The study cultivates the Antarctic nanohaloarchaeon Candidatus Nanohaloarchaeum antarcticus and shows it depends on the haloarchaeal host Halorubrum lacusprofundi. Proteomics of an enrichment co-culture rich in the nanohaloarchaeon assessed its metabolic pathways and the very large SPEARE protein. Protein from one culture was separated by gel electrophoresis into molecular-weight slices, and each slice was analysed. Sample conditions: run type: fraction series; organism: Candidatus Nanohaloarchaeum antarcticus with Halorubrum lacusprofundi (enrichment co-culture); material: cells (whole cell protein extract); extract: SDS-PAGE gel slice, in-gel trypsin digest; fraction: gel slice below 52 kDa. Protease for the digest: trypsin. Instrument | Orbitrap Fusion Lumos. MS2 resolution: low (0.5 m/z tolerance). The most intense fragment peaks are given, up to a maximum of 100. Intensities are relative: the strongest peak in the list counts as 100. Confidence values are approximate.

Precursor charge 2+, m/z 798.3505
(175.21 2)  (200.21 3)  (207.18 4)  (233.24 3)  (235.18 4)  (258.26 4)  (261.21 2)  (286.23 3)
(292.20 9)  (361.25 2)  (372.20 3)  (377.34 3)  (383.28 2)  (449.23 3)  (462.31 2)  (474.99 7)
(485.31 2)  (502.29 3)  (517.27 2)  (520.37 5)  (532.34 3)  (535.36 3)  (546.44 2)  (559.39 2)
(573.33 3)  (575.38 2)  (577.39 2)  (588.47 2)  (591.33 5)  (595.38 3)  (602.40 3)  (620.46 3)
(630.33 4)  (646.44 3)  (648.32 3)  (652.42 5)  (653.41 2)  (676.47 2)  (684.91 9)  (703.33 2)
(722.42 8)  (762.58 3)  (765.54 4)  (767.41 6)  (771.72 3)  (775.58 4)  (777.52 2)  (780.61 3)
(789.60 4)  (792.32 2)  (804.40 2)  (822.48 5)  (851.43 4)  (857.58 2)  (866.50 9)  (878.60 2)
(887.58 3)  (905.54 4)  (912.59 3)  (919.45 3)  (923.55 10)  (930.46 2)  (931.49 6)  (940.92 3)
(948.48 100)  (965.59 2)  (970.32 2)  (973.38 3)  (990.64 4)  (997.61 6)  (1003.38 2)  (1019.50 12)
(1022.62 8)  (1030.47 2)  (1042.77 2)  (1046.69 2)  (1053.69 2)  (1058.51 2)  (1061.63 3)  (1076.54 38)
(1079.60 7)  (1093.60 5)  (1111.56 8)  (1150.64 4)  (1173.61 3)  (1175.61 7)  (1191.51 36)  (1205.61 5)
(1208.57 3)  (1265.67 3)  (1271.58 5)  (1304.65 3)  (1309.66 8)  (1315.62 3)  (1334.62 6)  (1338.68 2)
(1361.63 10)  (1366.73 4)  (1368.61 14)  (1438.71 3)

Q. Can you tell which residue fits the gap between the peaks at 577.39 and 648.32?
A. The interval measures 70.93 and matches alanine (A), residue mass 71.04.

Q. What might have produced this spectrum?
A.
  AYGLDGAPEMAC[Carbamidomethyl]NAR (0.99)

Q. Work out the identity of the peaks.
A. 175.21 [y1], 207.18 [a2], 235.18 [b2], 292.20 [b3], 377.34 [a4], 559.39 [b6-H2O], 573.33 [y5-H2O], 577.39 [b6], 591.33 [y5], 630.33 [b7-H2O], 648.32 [b7], 722.42 [y6], 851.43 [y7], 930.46 [y8-H2O], 948.48 [y8], 1019.50 [y9], 1076.54 [y10], 1173.61 [y11-H2O], 1191.51 [y11], 1208.57 [a12], 1304.65 [y12], 1361.63 [y13]

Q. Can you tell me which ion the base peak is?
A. The ion observed at m/z 948.48 is y8. It represents the last 8 residues (PEMACNAR), charge 1+.

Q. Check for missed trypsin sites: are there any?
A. No missed cleavages.

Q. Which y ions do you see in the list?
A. y1, y5, y6, y7, y8, y9, y10, y11, y12 and y13.

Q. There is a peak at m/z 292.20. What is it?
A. The ion b3 accounts for m/z 292.20: the first 3 residues (AYG), charge 1+.